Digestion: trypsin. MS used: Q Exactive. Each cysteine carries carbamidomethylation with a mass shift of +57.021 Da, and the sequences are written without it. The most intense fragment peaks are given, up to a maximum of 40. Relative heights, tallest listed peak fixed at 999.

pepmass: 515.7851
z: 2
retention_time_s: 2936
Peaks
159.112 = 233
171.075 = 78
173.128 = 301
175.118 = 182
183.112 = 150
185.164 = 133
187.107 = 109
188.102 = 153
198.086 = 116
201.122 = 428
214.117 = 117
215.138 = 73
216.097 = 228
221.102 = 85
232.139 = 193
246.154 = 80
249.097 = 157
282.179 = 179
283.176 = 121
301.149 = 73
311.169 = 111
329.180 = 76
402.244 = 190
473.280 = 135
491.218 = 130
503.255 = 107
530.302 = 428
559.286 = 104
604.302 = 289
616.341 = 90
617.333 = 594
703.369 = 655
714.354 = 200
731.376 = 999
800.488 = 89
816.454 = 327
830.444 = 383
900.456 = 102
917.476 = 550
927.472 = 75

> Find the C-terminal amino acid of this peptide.
Arginine, i.e. R.

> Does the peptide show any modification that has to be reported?
No, there is none to report.

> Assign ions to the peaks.
175.118: y1, 232.139: y2, 402.244: y4, 473.280: y5, 530.302: y6, 617.333: y7, 731.376: y8, 830.444: y9, 917.476: y10, 201.122: b2, 714.354: y8-NH3, 900.456: y10-NH3, 183.112: b2-H2O, 282.179: b3-H2O, 173.128: a2, 159.112: SV-CO internal, 187.107: SV internal, 198.086: SGA-H2O internal, 214.117: VN internal, 216.097: SGA internal, 301.149: SVN internal

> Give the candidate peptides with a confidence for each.
ISVNSGAGLGR
Match probability: 99%
Lower-ranked matches: none close

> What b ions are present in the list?
b2.

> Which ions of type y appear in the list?
y1, y2, y4, y5, y6, y7, y8, y9 and y10.

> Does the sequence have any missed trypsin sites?
None present.